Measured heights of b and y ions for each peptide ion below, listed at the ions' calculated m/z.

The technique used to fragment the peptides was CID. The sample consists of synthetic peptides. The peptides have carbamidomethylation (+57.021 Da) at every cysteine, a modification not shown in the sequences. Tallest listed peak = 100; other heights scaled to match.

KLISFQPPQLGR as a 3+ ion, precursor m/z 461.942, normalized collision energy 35
232.140	2	y2
242.186	2	b2
334.198	100	y6++
345.224	11	y3
355.270	9	b3
359.218	30	b6++
398.227	3	y7++
407.745	6	b7++
442.302	4	b4
473.283	2	y4
515.277	3	y9++
520.300	2	b9++
570.336	14	y5
571.819	7	y10++
589.371	13	b5
628.362	1	y11++
667.389	47	y6
717.429	41	b6

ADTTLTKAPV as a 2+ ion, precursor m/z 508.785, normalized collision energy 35
187.071	2	b2
215.139	79	y2
286.176	16	y3
288.119	5	b3
389.167	5	b4
414.271	18	y4
415.753	14	y8++
450.245	15	b9++
473.266	2	y9++
502.251	15	b5
515.319	30	y5
603.298	11	b6
628.403	20	y6
729.451	8	y7
731.393	13	b7
802.430	100	b8
830.498	4	y8

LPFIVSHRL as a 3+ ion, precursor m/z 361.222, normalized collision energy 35
211.144	3	b2
256.651	1	y4++
306.185	2	y5++
425.262	2	y3
436.261	35	y7++
471.297	2	b4
475.782	2	b8++
484.787	100	y8++
512.294	5	y4
611.362	3	y5
724.446	1	y6

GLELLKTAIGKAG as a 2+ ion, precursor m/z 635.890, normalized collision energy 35
275.171	3	y3
300.155	13	b3
332.193	13	y4
373.232	6	y8++
413.239	9	b4
413.755	15	b8++
429.774	1	y9++
445.277	7	y5
470.297	39	b9++
486.316	9	y10++
498.808	5	b10++
516.314	8	y6
526.324	10	b5
562.856	16	b11++
598.374	100	b12++
607.379	12	y12++
617.362	47	y7
654.419	2	b6
745.457	26	y8
755.466	4	b7
826.503	15	b8
858.541	27	y9
939.587	32	b9
971.625	10	y10
996.609	13	b10
1124.704	4	b11

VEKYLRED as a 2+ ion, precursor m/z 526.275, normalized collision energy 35
229.118	6	b2
263.087	100	y2
357.213	2	b3
395.235	3	b6++
412.219	43	y6++
419.188	5	y3
459.756	8	b7++
476.740	8	y7++
520.277	11	b4
532.273	7	y4
633.361	3	b5
695.336	32	y5
789.462	5	b6
823.431	16	y6

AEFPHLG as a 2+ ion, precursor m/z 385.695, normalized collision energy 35
201.087	48	b2
285.655	5	y5++
326.182	7	y3
348.155	13	b3
350.177	1	y6++
423.235	22	y4
570.303	100	y5
699.346	1	y6

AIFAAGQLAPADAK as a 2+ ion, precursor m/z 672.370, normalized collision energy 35
218.150	2	y2
332.197	4	b3
333.177	3	y3
403.234	5	b4
404.214	2	y4
474.271	12	b5
501.267	100	y5
531.293	5	b6
572.304	47	y6
580.309	15	y12++
636.851	1	y13++
659.351	7	b7
685.388	15	y7
772.435	44	b8
813.446	7	y8
843.472	79	b9
870.468	34	y9
940.525	1	b10
941.505	13	y10
1011.562	3	b11
1012.542	7	y11
1126.589	6	b12
1159.611	2	y12
1197.626	4	b13

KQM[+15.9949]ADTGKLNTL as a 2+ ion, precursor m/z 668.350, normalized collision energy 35
233.150	6	y2
257.161	6	b2
323.200	2	y6++
347.193	9	y3
404.196	5	b3
431.237	2	y8++
460.277	10	y4
466.756	2	y9++
475.233	12	b4
495.258	16	b9++
540.274	4	y10++
552.279	60	b10++
588.372	23	y5
590.260	100	b5
602.803	78	b11++
604.303	49	y11++
645.393	28	y6
691.308	16	b6
746.441	93	y7
748.329	15	b7
861.468	21	y8
876.424	54	b8
932.505	31	y9
989.508	33	b9
1079.540	32	y10
1103.551	9	b10
1207.599	15	y11

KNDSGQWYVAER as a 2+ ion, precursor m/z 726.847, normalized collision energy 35
243.145	4	b2
304.162	8	y2
358.172	22	b3
375.199	39	y3
445.204	2	b4
474.267	39	y4
502.226	6	b5
630.284	12	b6
637.330	65	y5
662.799	8	y11++
816.363	14	b7
823.410	80	y6
951.468	22	y7
979.427	14	b8
1008.490	53	y8
1078.495	27	b9
1095.522	86	y9
1149.532	6	b10
1210.549	63	y10
1278.575	16	b11
1324.592	100	y11

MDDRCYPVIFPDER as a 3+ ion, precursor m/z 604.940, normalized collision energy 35
175.119	1	y1
247.075	2	b2
258.624	6	y4++
259.605	1	b4++
304.162	17	y2
332.158	15	y5++
388.701	11	y6++
419.188	4	y3
421.152	11	b6++
438.235	2	y7++
469.678	21	b7++
486.761	27	y8++
516.241	76	y4
518.203	5	b4
519.213	62	b8++
568.293	8	y9++
575.755	100	b9++
648.308	1	y10++
649.289	61	b10++
663.310	89	y5
678.233	2	b5
697.815	2	b11++
755.329	10	b12++
776.394	77	y6
783.872	3	y12++
819.850	3	b13++
841.297	27	b6
875.462	7	y7
972.515	8	y8
1037.418	21	b8
1150.502	9	b9
1297.570	2	b10

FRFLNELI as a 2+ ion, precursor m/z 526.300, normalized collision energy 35
245.186	11	y2
304.177	9	b2
374.229	2	y3
404.211	11	b6++
451.245	13	b3
452.766	50	y7++
460.753	100	b7++
488.271	8	y4
564.329	10	b4
601.356	1	y5
678.372	9	b5
748.424	8	y6
807.415	28	b6
904.525	3	y7
920.499	50	b7

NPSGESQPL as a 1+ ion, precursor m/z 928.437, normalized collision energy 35
485.199	10	b5
572.231	6	b6
630.309	6	y6
700.290	100	b7
717.341	5	y7
797.342	4	b8
814.394	11	y8

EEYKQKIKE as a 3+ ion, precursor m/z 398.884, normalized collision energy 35
148.060	11	y1
195.123	4	y3++
259.092	5	b2
276.155	1	y2
323.200	4	y5++
339.658	1	b5++
387.248	100	y6++
389.239	13	y3
403.706	2	b6++
460.248	4	b7++
468.779	64	y7++
517.334	4	y4
524.295	53	b8++
533.301	10	y8++
645.393	1	y5